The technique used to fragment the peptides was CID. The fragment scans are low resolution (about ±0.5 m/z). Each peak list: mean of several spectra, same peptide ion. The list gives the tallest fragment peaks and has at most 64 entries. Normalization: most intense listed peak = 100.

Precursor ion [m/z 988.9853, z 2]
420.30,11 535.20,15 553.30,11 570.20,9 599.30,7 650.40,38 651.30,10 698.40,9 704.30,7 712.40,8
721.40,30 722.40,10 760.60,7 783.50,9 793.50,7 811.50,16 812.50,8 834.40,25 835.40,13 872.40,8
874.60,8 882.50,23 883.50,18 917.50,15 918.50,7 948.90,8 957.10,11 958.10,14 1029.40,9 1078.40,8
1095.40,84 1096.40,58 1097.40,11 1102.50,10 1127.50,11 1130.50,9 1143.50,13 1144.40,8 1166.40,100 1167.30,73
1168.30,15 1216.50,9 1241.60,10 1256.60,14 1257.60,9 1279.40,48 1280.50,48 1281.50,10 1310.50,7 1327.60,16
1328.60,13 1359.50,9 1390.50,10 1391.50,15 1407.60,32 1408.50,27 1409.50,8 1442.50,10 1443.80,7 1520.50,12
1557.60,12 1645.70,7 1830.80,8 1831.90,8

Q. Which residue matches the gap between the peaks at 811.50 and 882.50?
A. Spacing 71.00 -> alanine (A), residue mass 71.04.

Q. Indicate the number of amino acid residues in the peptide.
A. A total of 17 residues.

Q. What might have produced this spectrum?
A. {"LVDEIQLANM(ox)LADDSWK": "99%"}

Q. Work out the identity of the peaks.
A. 420.30 -> y3+; 535.20 -> y4+; 570.20 -> b5+; 650.40 -> y5+; 651.30 -> y5+ isotope; 698.40 -> b6+; 721.40 -> y6+; 722.40 -> y6+ isotope; 783.50 -> a7+; 793.50 -> b7-H2O+; 811.50 -> b7+; 812.50 -> b7+ isotope; 834.40 -> y7+; 835.40 -> y7+ isotope; 882.50 -> b8+; 1078.40 -> y9-NH3+; 1095.40 -> y9+; 1096.40 -> y9+ isotope; 1143.50 -> b10+; 1144.40 -> b10+ isotope; 1166.40 -> y10+; 1167.30 -> y10+ isotope; 1256.60 -> b11+; 1257.60 -> b11+ isotope; 1279.40 -> y11+; 1280.50 -> y11+ isotope; 1310.50 -> b12-NH3+; 1327.60 -> b12+; 1328.60 -> b12+ isotope; 1390.50 -> y12-NH3+; 1407.60 -> y12+; 1408.50 -> y12+ isotope; 1442.50 -> b13+; 1520.50 -> y13+; 1557.60 -> b14+; 1830.80 -> b16+; 1831.90 -> b16+ isotope